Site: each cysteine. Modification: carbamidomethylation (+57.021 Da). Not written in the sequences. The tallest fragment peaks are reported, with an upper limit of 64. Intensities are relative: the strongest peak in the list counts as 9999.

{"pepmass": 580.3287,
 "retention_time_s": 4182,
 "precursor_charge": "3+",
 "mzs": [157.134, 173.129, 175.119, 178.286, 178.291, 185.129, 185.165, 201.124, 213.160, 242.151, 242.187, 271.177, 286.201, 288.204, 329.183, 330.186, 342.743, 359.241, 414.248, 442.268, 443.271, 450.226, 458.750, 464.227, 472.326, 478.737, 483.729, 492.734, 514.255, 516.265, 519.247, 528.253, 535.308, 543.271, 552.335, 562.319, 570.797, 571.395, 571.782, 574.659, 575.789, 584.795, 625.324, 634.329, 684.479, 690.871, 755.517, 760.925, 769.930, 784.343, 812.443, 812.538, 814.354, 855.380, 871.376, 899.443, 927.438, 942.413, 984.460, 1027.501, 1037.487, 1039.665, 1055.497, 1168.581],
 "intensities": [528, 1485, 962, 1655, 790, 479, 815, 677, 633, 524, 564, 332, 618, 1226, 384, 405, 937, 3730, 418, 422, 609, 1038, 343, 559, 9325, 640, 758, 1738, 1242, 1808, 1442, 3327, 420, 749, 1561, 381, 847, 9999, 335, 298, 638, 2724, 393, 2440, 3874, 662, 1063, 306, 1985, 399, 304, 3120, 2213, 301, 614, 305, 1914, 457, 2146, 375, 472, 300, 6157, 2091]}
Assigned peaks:
175.12 → y1
288.20 → y2
359.24 → y3
472.33 → y4
571.40 → y5
286.20 → y5^2
684.48 → y6
342.74 → y6^2
755.52 → y7
812.54 → y8
1039.67 → y11
769.93 → y16^2
201.12 → b2
814.35 → b9
927.44 → b10
464.23 → b10^2
984.46 → b11
492.73 → b11^2
1055.50 → b12
528.25 → b12^2
1168.58 → b13
584.80 → b13^2
634.33 → b14^2
690.87 → b15^2
271.18 → y2-NH3
760.93 → y16-H2O^2
483.73 → b11-H2O^2
1037.49 → b12-H2O
519.25 → b12-H2O^2
575.79 → b13-H2O^2
625.32 → b14-H2O^2
173.13 → a2
899.44 → a10
1027.50 → a12
157.13 → int AL-CO
185.13 → int AL
185.17 → int LV-CO
213.16 → int LV
242.15 → int LGA
Plausible peptides:
1) SISGHSMGGLGALVLALR (prob. 99%)
PTMs: none; Calculated mass: 1737.9560 Da; Matched intensity: 81%; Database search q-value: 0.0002; Observed mass: 1737.964 Da; Order taken from the database: S1-I2, S3-M7

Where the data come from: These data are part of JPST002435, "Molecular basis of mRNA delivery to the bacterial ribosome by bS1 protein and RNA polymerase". In terms of species, the sample is from Escherichia coli. Sample conditions: fraction: peptide SEC fraction 8. The protease used was trypsin. Which instrument and fragmentation? Orbitrap Fusion Lumos and HCD.